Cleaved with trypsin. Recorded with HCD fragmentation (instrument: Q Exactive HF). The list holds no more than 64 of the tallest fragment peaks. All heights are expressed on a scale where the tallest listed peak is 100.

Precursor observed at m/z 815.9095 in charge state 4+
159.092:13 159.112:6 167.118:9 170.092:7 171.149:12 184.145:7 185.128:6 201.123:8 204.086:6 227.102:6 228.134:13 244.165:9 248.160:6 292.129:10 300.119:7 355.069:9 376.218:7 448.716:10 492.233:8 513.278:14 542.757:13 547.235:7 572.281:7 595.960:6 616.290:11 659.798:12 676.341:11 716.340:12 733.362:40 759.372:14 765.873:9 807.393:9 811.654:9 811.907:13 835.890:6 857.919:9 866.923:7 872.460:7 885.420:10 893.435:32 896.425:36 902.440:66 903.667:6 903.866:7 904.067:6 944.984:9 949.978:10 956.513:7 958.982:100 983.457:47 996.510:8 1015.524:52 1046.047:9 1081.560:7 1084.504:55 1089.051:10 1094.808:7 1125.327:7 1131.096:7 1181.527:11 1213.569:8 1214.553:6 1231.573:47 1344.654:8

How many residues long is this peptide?
Peptide length = 27 residues.

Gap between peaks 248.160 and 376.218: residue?
Observed difference: 128.058. Matching residue: glutamine (Q). Residue mass: 128.059.

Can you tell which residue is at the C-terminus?
Lysine [K].

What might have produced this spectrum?
KDHWQMFAHHIVTTALIFTSYGYHQTK
Probability correct: 99%

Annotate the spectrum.
imm(W) = 159.092 | internal AL = 185.128 | internal VT = 201.123 | b2-NH3 = 227.102 | y2 = 248.160 | y3 = 376.218 | y7^2 = 448.716 | y8^2 = 492.233 | y4 = 513.278 | y9^2 = 542.757 | y10^2 = 616.290 | b10^2 = 659.798 | y5 = 676.341 | b11^2 = 716.340 | y6 = 733.362 | b12^2 = 765.873 | b13-H2O^2 = 807.393 | parent-NH3^4 = 811.654 | parent-NH3^4 isotope = 811.907 | b14-H2O^2 = 857.919 | b14^2 = 866.923 | b15-H2O^2 = 893.435 | y7 = 896.425 | b15^2 = 902.440 | b16-H2O^2 = 949.978 | b16^2 = 958.982 | y8 = 983.457 | b17^2 = 1015.524 | y9 = 1084.504 | b18^2 = 1089.051 | b9 = 1181.527 | y10-H2O = 1213.569 | y10-NH3 = 1214.553 | y10 = 1231.573 | y11 = 1344.654

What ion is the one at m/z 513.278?
The signal at m/z 513.278 corresponds to y4, namely the last 4 residues (HQTK), charge 1+.

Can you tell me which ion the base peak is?
Ion: b16^2. m/z: 958.982. Corresponds to the first 16 residues (KDHWQMFAHHIVTTAL), charge 2+.

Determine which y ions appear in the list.
y2, y3, y4, y5, y6, y7, y8, y9, y10 and y11.

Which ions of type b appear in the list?
b9, b10, b11, b12, b14, b15, b16, b17 and b18.